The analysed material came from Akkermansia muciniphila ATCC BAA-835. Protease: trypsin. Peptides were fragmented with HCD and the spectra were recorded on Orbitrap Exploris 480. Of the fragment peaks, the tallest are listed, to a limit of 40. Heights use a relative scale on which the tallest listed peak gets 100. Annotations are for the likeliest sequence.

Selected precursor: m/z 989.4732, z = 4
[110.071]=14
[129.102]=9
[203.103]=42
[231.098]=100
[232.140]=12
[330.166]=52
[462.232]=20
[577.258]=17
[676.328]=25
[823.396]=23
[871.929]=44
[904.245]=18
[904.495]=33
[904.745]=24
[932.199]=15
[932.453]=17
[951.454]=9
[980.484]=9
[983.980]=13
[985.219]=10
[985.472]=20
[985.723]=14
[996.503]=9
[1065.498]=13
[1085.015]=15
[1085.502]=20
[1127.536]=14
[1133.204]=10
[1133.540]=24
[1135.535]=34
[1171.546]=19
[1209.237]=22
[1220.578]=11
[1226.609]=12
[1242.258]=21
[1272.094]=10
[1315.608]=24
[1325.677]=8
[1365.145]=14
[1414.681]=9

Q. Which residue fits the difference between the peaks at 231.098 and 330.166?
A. The difference is 99.068, which corresponds to valine (V), residue mass 99.068.

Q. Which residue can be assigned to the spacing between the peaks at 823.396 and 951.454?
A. A difference of 128.058 is observed; it matches glutamine (Q), residue mass 128.059.

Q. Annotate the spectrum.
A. {"y2": 232.14, "y4": 462.23, "y5": 577.26, "y6": 676.33, "y7": 823.40, "y8": 951.45, "y9": 1065.50, "y15^2+": 871.93, "y17^2+": 983.98, "y19^2+": 1085.02, "y20^2+": 1135.54, "y22^2+": 1220.58, "y23^2+": 1272.09, "y24^2+": 1315.61, "y25^2+": 1365.15, "y26^2+": 1414.68, "y31^3+": 1133.20, "y32^3+": 1171.55, "y33^3+": 1209.24, "y34^3+": 1242.26, "b2": 231.10, "b3": 330.17, "b10": 1127.54, "b11": 1226.61, "b12": 1325.68, "a2": 203.10, "precursor-NH3^4+": 985.22, "H immonium": 110.07, "precursor-NH3^4+ isotope": 985.47, "precursor-NH3^4+ 2nd isotope": 985.72, "y31^3+ isotope": 1133.54}

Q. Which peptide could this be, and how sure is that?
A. TEVIDGVEHFVVSCGITSDSHPFFTGKNQFVDTEGR, very strong, 99%

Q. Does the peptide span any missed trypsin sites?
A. Cleavage was missed after K27, for a total of 1.